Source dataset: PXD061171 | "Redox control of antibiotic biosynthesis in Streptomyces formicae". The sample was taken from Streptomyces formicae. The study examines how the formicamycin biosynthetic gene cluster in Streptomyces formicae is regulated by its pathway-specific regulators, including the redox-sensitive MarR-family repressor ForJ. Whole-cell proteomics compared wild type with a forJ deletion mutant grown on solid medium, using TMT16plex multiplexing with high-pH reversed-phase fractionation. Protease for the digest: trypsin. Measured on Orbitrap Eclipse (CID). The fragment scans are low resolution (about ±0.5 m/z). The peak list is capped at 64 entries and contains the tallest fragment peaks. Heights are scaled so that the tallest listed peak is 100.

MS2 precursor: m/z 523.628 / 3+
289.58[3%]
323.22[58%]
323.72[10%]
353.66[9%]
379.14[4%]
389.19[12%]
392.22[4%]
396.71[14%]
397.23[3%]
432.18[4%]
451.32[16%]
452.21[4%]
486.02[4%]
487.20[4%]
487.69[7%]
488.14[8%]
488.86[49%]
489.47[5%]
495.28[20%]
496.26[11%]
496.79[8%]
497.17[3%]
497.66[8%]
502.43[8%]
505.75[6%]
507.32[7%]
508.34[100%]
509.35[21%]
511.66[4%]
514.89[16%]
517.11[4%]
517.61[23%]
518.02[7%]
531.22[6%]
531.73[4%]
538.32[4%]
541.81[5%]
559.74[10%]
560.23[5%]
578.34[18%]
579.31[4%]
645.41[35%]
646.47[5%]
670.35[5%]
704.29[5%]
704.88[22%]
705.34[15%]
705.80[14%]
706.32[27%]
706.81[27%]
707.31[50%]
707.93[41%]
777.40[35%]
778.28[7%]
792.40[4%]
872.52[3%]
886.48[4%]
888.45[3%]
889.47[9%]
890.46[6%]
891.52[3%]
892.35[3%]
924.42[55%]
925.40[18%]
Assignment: (+304.21)-SGEQAFHGK(+304.21)
Reliability: 0.99
Modifications: a TMTpro tag on the N-terminus and a TMTpro tag on K9
Formula: C57[13C]14H111N15[15N]4O20
Monoisotopic mass: 1567.8604 Da
Intensity explained: 53%
Backbone bonds with an ion: 7 of 8
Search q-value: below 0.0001
Observed mass: 1567.862 Da
Fragment ions:
y(3)(2+)	323.22
b(4)(2+)	353.66
b(5)(2+)	389.19
b(1)	392.22
y(4)(2+)	396.71
y(1)	451.32
y(1) M+1	452.21
y(2)	508.34
y(2) M+1	509.35
p-18(3+)	517.61
b(7)(2+)	531.22
b(8)(2+)	559.74
b(3)	578.34
b(3) M+1	579.31
y(3)	645.41
y(3) M+1	646.47
b(4)	706.32
b(5)	777.40
b(5) M+1	778.28
y(4)	792.40
b(6)	924.42
b(6) M+1	925.40